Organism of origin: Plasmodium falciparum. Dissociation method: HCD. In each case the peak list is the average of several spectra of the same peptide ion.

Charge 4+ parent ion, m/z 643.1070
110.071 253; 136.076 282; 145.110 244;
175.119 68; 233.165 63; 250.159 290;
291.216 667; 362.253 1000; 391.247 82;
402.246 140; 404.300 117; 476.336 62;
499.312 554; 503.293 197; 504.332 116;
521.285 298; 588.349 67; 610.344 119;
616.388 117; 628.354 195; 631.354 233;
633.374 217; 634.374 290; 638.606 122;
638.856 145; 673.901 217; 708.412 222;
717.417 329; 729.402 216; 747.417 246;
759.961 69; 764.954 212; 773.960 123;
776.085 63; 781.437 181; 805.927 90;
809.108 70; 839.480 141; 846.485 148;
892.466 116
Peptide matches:
- [iTRAQ4plex]-VFLENVIK[iTRAQ4plex]DSIMYTEHAK[iTRAQ4plex] (very high, 99%)
Theoretical neutral mass: 2568.3987 Da
Explained intensity: 79%
Bond coverage: 17 of 17
Interpreted peaks: y1 (291.22), y2 (362.25), y3 (499.31), y3(2+) (250.16), y4 (628.35), y5 (729.40), y6 (892.47), y11(2+) (805.93), y17(3+) (776.09), b2 (391.25), b3 (504.33), b4 (633.37), b5 (747.42), b6 (846.49), b8(2+) (616.39), b9(2+) (673.90), b10(2+) (717.42), b11(2+) (773.96), b12(2+) (839.48), y4-H2O (610.34), b10-H2O(2+) (708.41), b11-H2O(2+) (764.95), a3 (476.34), prec-H2O(4+) (638.61), prec-NH3(4+) (638.86), internal IK[iTRAQ4plex]DS (588.35), immonium H (110.07), immonium Y (136.08), intact tag (145.11)